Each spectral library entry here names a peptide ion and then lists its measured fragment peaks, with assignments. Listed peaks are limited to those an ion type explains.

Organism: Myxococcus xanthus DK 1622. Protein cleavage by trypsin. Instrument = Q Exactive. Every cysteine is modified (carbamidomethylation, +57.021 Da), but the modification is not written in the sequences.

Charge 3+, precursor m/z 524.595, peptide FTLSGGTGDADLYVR
120.081:94 immonium F
136.076:31 immonium Y
141.066:17 internal GT-18
159.077:34 internal GT
175.119:54 y1
187.072:30 internal DA
201.124:23 internal LS
221.129:32 a2
231.113:22 b2-18
249.123:25 b2
257.161:13 y2-17
274.187:36 y2
344.198:13 b3-18
437.251:100 y3
550.335:73 y4
665.362:69 y5
736.399:28 y6
851.419:13 y7
908.448:13 y8
Match probability: 0.99

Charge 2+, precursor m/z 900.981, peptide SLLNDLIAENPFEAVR
173.129:25 a2
175.119:19 y1
183.112:4 b2-18
200.139:13 internal LN-28
201.124:35 b2
228.134:15 internal LN
230.078:8 internal ND
274.188:5 y2
296.197:6 b3-18
314.206:10 b3
343.161:36 internal LND
345.225:14 y3
410.239:4 b4-18
411.223:13 b4-17
412.182:7 internal AENP
428.252:7 b4
456.246:12 internal LLND
508.241:11 y9-17(2+)
525.265:16 b5-18
526.254:13 b5-17
543.278:13 b5
638.349:9 b6-18
639.339:8 b6-17
656.361:6 b6
718.388:28 y6
832.431:31 y7
961.474:32 y8
1032.511:100 y9
1145.595:59 y10
1258.679:17 y11
1373.712:12 y12
1487.751:15 y13
Match probability: 0.99

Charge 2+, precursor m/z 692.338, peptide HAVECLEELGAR
110.072:90 immonium H
143.118:3 internal AV-28
171.112:3 internal AV
175.119:12 y1
181.109:37 a2
209.103:100 b2
246.157:6 y2
290.161:26 b3-18
303.179:5 y3
308.172:17 b3
416.262:7 y4
437.215:6 b4
545.307:6 y5
674.351:6 y6
683.331:10 precursor-18(2+)
787.431:6 y7
947.460:16 y8
1058.493:3 y9-18
1076.505:32 y9
1175.573:54 y10
1246.612:29 y11
Match probability: 0.99

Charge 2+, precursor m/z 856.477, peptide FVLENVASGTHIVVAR
120.081:32 immonium F
175.119:24 y1
219.150:39 a2
243.134:9 internal LE
244.094:5 internal EN
246.156:8 y2
247.143:51 b2
345.223:9 y3
357.176:17 internal LEN
360.230:5 b3
444.293:19 y4
505.793:6 y10(2+)
586.285:7 b5-17
702.372:8 b6
733.411:11 y14(2+)
852.502:19 y8
939.536:60 y9
1010.573:100 y10
1109.647:22 y11
1223.689:22 y12
1352.731:22 y13
1466.781:7 b14
Match probability: 0.99

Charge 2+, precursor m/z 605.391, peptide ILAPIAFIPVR
86.097:100 immonium L/I
120.081:7 immonium F
141.102:10 internal AP-28
157.134:5 internal LA-28
169.097:16 internal AP
175.119:17 y1
183.149:68 internal PI-28
185.128:4 internal LA
199.180:67 a2
211.144:30 internal PI
227.175:79 b2
282.181:21 internal LAP
298.213:11 b3
353.219:6 internal APIA
354.213:9 y3-17
371.240:20 y3
429.251:7 internal PIAF
456.787:24 y8(2+)
484.324:14 y4
631.393:34 y5
702.429:78 y6
815.512:27 y7
912.565:66 y8
983.603:36 y9
1096.688:3 y10
Match probability: 0.99

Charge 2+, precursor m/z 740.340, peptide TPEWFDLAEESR
102.055:34 immonium E
120.081:63 immonium F
157.134:12 internal LA-28
159.091:25 immonium W
171.113:52 a2
175.119:49 y1
185.128:16 internal LA
199.108:72 b2
227.103:50 internal PE
262.152:30 y2
310.140:13 b3-18
328.150:58 b3
391.194:16 y3
486.237:17 a4
514.228:16 b4
520.237:16 y4
591.273:33 y5
689.816:17 y11(2+)
704.356:50 y6
819.385:66 y7
966.452:100 y8
1152.531:77 y9
1281.573:36 y10
Match probability: 0.99